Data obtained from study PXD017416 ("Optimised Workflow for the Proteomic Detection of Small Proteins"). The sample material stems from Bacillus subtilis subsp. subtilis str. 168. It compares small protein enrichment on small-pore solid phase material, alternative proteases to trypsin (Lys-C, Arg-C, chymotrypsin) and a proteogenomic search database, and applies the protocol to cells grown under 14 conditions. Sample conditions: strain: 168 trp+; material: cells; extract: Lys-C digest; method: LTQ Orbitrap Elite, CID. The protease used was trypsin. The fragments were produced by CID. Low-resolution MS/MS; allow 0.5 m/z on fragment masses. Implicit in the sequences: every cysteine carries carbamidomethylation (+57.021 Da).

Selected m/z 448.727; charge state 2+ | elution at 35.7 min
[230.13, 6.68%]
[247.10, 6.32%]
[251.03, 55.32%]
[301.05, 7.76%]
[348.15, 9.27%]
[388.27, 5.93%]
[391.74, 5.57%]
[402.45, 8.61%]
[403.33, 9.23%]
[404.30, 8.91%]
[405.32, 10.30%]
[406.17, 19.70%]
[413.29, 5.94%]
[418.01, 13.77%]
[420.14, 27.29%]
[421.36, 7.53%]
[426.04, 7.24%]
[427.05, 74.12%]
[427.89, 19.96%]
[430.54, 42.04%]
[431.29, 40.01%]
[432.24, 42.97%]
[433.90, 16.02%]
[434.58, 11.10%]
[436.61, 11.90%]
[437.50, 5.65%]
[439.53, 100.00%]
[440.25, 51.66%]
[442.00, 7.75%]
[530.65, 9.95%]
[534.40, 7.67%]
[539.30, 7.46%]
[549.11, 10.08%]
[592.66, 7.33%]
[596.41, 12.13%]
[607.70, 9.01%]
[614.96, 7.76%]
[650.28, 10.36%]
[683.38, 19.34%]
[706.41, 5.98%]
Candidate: (carb)-AVSGATGYK
Est. probability: 0.55
Observed mass: 895.439 Da
Peaks accounted for: b3+ (301.05), y8++ (391.74), precursor-H2O++ (439.53), y5+ (539.30), y6+ (596.41), y7+ (683.38)